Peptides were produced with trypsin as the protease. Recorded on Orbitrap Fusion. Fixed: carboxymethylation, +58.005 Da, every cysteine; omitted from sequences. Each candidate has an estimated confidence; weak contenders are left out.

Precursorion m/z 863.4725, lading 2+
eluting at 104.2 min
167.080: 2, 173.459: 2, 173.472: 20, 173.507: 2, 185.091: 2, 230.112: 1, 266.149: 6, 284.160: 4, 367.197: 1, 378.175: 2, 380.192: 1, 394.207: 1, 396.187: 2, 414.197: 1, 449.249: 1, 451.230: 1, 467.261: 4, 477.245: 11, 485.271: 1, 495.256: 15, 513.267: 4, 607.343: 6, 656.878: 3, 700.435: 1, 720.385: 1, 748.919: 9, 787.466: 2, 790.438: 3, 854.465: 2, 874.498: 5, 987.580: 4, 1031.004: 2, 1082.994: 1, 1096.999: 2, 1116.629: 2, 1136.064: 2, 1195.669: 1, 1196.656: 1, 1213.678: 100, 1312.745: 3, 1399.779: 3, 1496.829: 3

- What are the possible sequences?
  AGTPSVPELSSGLELLR
Probability: 99%

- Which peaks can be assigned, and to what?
  - y11, 1213.678
- b6-H2O, 495.256
- y14²⁺, 748.919
- PSV-H2O internal, 266.149
- y11²⁺, 607.343
- y8, 874.498
- b6, 513.267
- y9, 987.580
- PSV internal, 284.160
- y15-H2O²⁺, 790.438
- y12, 1312.745
- y14, 1496.829
- y12²⁺, 656.878
- y13, 1399.779
- y7, 787.466
- b5-H2O, 396.187
- PS internal, 185.091
- parent-H2O²⁺, 854.465
- y10, 1116.629
- PS-H2O internal, 167.080
- a6, 485.271
- y11-H2O, 1195.669
- y11-NH3, 1196.656
- b5, 414.197
- y6, 700.435
- b3, 230.112

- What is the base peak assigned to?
  m/z 1213.678 is assigned as y11, that is, the last 11 residues (PELSSGLELLR), charge 1+.

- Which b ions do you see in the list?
  b3, b5 and b6.

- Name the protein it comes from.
  Myozenin 3 (A0A8D1JR96), residues 224 to 240; it is shared, with other genes numbering 3.

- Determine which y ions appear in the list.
  y6, y7, y8, y9, y10, y11, y12, y13 and y14.